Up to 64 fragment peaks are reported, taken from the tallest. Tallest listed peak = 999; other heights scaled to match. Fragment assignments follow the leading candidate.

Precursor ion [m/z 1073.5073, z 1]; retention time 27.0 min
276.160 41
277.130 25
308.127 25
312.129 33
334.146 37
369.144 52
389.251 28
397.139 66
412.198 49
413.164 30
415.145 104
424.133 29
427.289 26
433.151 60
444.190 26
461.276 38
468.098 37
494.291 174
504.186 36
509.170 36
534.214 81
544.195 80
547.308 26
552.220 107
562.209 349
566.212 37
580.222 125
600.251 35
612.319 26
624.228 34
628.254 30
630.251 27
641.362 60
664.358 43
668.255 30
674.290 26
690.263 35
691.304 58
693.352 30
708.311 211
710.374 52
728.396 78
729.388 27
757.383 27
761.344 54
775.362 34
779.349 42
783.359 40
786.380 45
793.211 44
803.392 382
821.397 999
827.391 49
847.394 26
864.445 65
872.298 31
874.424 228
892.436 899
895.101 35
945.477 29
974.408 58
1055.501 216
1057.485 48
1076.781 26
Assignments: 494.291 -> y4, 641.362 -> y5 +F, 728.396 -> y6 +S, 433.151 -> b4, 580.222 -> b5 +F, 708.311 -> b6 +K, 821.397 -> b7 +L, 892.436 -> b8 +A, 710.374 -> y6-18, 415.145 -> b4-18, 562.209 -> b5-18, 691.304 -> b6-17, 803.392 -> b7-18, 874.424 -> b8-18, 552.220 -> a5, 864.445 -> a8, 1055.501 -> parent-18, 389.251 -> int(FKL), 729.388 -> y6 iso1
Potential peptides:
  ETDSFKLAY (99%)
Chemical formula: C49H72N10O17
Calculated monoisotopic mass: 1072.5077 Da
Precursor error: -7.1 ppm
Intensity explained: 71%
Cleavages seen: 6 of 8
From protein: Synergin gamma (SYNRG, Q9UMZ2)
Protein's organism: Homo sapiens
Observed mass: 1072.500 Da
Residues the ladder does not order: E1-D3

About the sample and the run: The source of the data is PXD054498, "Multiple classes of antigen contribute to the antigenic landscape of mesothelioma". The sample was sourced from Homo sapiens. Recorded for this sample: material: pleural effusion cells; clinical group: epithelioid malignant pleural mesothelioma; extract: HLA class I peptides (W6/32 immunoprecipitation). No enzymatic digestion preceded the measurement of these peptides. The data come from Bruker Daltonics timsTOF series.